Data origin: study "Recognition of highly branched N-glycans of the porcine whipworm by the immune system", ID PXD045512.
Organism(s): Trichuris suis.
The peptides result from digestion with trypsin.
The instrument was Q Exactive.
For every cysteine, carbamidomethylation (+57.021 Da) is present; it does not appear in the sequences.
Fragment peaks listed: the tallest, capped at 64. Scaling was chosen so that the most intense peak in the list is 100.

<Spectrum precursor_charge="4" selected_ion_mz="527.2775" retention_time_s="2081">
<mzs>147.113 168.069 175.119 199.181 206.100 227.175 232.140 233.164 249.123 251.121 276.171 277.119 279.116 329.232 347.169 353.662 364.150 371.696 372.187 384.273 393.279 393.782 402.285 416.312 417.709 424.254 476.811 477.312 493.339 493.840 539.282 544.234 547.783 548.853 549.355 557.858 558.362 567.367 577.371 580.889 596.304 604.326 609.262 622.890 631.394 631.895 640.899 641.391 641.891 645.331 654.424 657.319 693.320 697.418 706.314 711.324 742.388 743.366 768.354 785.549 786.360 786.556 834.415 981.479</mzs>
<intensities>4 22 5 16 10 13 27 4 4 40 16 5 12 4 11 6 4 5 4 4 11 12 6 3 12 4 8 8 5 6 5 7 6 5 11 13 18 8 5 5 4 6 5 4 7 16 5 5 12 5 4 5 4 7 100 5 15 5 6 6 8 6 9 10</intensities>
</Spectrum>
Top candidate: ELKADGDGIILFKPFDDGR (confident, 99%)
Molecular formula: C95H148N24O30
Mass error: +0.7 ppm
Intensity explained: 37%
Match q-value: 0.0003
Protein match: Protein disulfide-isomerase (M513_06612, A0A085N2H7)
Protein's organism: Trichuris suis
Precursor neutral mass: 2105.081 Da
Ions assigned: 706.314 = y6 | 232.140 = y2 | 417.709 = y7^2 | 347.169 = y3 | 981.479 = y8 | 834.415 = y7 | 786.360 = b8 | 353.662 = y6^2 | 768.354 = b8-18 | 547.783 = y9^2 | 604.326 = y10^2 | 609.262 = y5 | 175.119 = y1 | 539.282 = b5-18 | 711.324 = b7-18 | 424.254 = b4-18 | 372.187 = int. KADG | 596.304 = b6-18